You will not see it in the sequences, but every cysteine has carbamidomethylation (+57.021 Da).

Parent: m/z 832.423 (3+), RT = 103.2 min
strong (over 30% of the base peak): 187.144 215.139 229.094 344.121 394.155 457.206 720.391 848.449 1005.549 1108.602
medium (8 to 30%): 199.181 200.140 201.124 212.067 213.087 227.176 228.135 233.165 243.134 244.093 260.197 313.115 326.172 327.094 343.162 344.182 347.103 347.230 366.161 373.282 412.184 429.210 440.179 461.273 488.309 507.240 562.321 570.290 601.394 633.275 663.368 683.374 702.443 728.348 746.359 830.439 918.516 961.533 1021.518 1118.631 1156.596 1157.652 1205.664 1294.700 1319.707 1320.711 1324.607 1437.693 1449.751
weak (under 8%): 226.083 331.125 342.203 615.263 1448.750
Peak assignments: y2 at 260.197, y3 at 347.230, y4 at 461.273, y5 at 562.321, y6 at 663.368, y7 at 720.391, y8 at 848.449, y9 at 961.533, y10 at 1108.602, y12 at 1294.700, b2 at 229.094, b3 at 344.121, b4 at 457.206, b5 at 570.290, b6 at 683.374, y8-H2O at 830.439, b2-NH3 at 212.067, b3-NH3 at 327.094, b4-NH3 at 440.179, a4 at 429.210, internal-DII at 342.203, internal-NDI at 343.162, internal-CGE at 347.103
Assignment: NNDIIIATCGESVFIQGTTNSIK (very strong, 99%)
Modified residues: only the fixed ones
Molecular formula: C106H175N29O38S
Source protein: Pyruvate kinase (pyk, D5RFQ4)
Species: Fusobacterium nucleatum
Precursor neutral mass: 2494.247 Da
Probable co-eluting peptide: TLENSISSETLDILK, 2+, precursor 831.95. Ions: b2 at 215.139, b3 at 344.182, y3 at 373.282, y4 at 488.309, y5 at 601.394, y6 at 702.443, y8 at 918.516, y9 at 1005.549, y10 at 1118.631, y11 at 1205.664, y12 at 1319.707, y13 at 1448.750

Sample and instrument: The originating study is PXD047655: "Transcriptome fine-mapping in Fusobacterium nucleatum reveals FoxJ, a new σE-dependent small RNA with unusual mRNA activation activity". Biological source: Fusobacterium nucleatum subsp. nucleatum ATCC 23726. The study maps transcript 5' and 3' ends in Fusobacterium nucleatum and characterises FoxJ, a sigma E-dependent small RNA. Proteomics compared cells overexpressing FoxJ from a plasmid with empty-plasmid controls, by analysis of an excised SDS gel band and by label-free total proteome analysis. Sample details: strain: ATCC 23726; material: cells; genome: NZ_CP028109.1. Digestion was done with trypsin. For these measurements the instrument was Orbitrap Fusion and fragmentation was done by HCD.